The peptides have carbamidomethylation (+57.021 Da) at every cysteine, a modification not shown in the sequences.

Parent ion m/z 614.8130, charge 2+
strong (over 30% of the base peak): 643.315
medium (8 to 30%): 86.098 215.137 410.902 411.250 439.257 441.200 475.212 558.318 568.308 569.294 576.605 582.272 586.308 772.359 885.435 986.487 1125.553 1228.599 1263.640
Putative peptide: EITLEPADNAR, probability 0.90
Mods: none
Formula: C51H85N15O20
Theoretical neutral mass: 1227.6095 Da
Precursor mass error: +1.6 ppm
Bond coverage: 4 of 10
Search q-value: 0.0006
Protein match: PhoH-like protein (ybeZ, P0A9K5)
Taxon: Escherichia coli
Precursor neutral mass: 1227.611 Da
Labelled peaks: 643.315: y6, 772.359: y7, 885.435: y8, 986.487: y9, 586.308: b5, 439.257: b4-H2O, 215.137: a2, 86.098: immonium L/I

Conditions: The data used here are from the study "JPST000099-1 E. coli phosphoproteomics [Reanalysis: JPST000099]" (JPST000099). The sample analysed here came from Escherichia coli. Sample details: extract: phosphopeptide enrichment. Digestion: trypsin. What were the spectra measured on? TripleTOF 5600.